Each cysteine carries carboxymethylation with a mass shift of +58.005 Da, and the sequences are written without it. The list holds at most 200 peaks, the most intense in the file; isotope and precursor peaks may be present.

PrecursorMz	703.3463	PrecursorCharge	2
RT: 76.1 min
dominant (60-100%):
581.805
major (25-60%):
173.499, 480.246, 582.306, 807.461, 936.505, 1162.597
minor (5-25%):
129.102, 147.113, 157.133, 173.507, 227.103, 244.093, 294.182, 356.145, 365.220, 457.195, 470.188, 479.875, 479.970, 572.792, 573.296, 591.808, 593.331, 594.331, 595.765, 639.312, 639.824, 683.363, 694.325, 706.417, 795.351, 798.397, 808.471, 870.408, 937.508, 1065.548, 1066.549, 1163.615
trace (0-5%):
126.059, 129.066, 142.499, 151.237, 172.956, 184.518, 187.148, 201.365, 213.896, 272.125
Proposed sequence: GADPEETILN(deam)AFK
Estimated probability: 99%
Chemical formula: C62H96N14O23
Monoisotopic mass: 1404.6773 Da
Mass error: +0.5 ppm
Matched intensity: 78%
Bond coverage: 11 of 12
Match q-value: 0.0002
Peak assignments: 581.805 -> y10(2+) | 582.306 -> y10(2+)+i | 936.505 -> y8 | 480.246 -> y4 | 807.461 -> y7 | 1162.597 -> y10 | 593.331 -> y5 | 1065.548 -> y9 | 294.182 -> y2 | 227.103 -> internal PE | 706.417 -> y6 | 572.792 -> y10-18(2+) | 937.508 -> y8+i | 365.220 -> y3 | 244.093 -> b3 | 573.296 -> y10-18(2+)+i | 356.145 -> internal PEE | 1066.549 -> y9+i | 470.188 -> b5 | 795.351 -> b8-18 | 147.113 -> y1 | 639.312 -> y11(2+) | 808.471 -> y7+i | 129.102 -> y1-18 | 683.363 -> internal PEETIL | 594.331 -> y5+i | 457.195 -> internal PEET | 129.066 -> b2

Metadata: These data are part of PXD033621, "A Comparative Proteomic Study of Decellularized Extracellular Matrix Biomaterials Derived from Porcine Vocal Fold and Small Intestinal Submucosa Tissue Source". Sample organism: Sus scrofa. Recorded for this sample: material: vocal fold; treatment: native (not decellularized). Digest: trypsin. Run on Orbitrap Fusion.